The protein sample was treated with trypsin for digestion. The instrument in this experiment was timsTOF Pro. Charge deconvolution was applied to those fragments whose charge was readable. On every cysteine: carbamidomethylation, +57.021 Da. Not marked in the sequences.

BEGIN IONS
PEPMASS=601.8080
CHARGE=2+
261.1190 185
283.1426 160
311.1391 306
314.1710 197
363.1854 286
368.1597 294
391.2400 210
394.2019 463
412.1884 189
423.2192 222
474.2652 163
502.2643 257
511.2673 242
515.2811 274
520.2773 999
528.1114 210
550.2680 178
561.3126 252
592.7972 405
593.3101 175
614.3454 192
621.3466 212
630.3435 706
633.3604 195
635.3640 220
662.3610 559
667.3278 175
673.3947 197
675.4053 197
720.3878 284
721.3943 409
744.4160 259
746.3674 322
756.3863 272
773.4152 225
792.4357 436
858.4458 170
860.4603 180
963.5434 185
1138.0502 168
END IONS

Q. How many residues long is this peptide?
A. 10 amino acid residues.

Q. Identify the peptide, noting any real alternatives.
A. YFTASLPFEK
Match confidence: secure

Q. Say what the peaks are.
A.
m/z 283.1426: a2
m/z 311.1391: b2
m/z 412.1884: b3
m/z 423.2192: y3
m/z 502.2643: y4-H2O
m/z 511.2673: y9-H2O++
m/z 520.2773: y4
m/z 592.7972: precursor-H2O++
m/z 633.3604: y5
m/z 720.3878: y6
m/z 773.4152: y7-H2O

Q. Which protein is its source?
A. Integrin alpha-X (ITGAX, P20702), residues 760 to 769.

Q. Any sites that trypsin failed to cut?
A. Count: 0.

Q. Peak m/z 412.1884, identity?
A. At m/z 412.1884 the ion is b3, which denotes the first 3 residues (YFT), charge 1+.